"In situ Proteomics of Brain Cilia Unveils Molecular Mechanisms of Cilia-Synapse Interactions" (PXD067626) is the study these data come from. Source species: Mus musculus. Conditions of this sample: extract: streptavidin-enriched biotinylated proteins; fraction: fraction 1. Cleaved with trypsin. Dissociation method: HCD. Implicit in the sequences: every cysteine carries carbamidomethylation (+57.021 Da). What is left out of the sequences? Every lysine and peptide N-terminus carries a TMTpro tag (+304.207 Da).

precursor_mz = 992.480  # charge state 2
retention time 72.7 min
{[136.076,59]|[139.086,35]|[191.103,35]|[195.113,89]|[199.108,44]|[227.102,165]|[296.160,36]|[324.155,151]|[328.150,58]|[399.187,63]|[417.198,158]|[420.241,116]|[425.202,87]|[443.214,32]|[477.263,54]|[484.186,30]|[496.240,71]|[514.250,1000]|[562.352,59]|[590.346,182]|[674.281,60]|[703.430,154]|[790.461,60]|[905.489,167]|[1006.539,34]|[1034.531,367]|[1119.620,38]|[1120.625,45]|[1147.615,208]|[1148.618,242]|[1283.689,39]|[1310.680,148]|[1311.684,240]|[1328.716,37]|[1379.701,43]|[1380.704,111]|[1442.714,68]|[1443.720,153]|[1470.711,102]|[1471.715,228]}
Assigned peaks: y2+ +TA 191.103, y4+ +PE 417.198, y5+ +P 514.250, y6+ +C 674.281, b1+ +D 420.241, b2+ +G 477.263, b3+ +I 590.346, b4+ +L 703.430, b5+ +S 790.461, b6+ +D 905.489, b7+ +E 1034.531, b8+ +I 1147.615, b9+ +Y 1310.680, b10+ +C 1470.711, y4-H2O+ 399.187, y5-H2O+ 496.240, a3+ 562.352, a7+ 1006.539, a8+ 1119.620, a10+ 1442.714, internal PP 195.113, internal PE-CO 199.108, internal PE 227.102, internal PPE 324.155, internal PET 328.150, internal PPET 425.202, internal CPPE 484.186, immonium Y 136.076, a8+ iso1 1120.625, b8+ iso1 1148.618
Possible identities:
  DGILSDEIYCPPETA (prob. 99%)
Modifications: only the fixed ones; Molecular formula: C80[13C]7H135N17[15N]2O31S; Calculated mass: 1982.9468 Da; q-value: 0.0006; Source protein: Ezrin (Ezr, P26040); Protein's organism: Mus musculus; Neutral mass: 1982.945 Da; Cleavage: one end was not made by the enzyme